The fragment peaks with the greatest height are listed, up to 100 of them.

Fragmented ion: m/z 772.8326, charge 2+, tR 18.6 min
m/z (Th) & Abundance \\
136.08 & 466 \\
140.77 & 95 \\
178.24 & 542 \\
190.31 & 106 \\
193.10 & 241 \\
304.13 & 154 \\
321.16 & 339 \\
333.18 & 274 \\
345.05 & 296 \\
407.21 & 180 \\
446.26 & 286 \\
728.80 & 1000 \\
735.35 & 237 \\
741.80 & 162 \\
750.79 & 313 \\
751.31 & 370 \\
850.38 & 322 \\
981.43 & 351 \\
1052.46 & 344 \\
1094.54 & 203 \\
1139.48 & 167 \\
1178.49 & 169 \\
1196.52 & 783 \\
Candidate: GAGYGSAMDSSDIGEK (99%)
Modified residues: none; Precursor error: +3.0 ppm; Share of listed intensity explained: 46%; Bonds covered: 8 of 15; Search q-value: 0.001; Protein match: Uncharacterized protein (I4F81_005687, A0ACC3BZ39); Protein positions: 508-523; Observed mass: 1543.651 Da; Stretches of unproven order: G1-Y4, S10-D12, G14-K16
Matched peaks: Y immonium = 136.08, y3 = 333.18, y4 = 446.26, y7 = 735.35, y8 = 850.38, y9 = 981.43, y10 = 1052.46, y11 = 1139.48, y12-H2O = 1178.49, y12 = 1196.52

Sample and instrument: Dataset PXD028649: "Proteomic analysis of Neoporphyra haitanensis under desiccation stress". This one is from Pyropia haitanensis. Sample conditions: material: thalli; treatment: desiccation to 5% relative water content. Protein cleavage by trypsin. Instrument used: Orbitrap Fusion Lumos. Fragmentation used: HCD.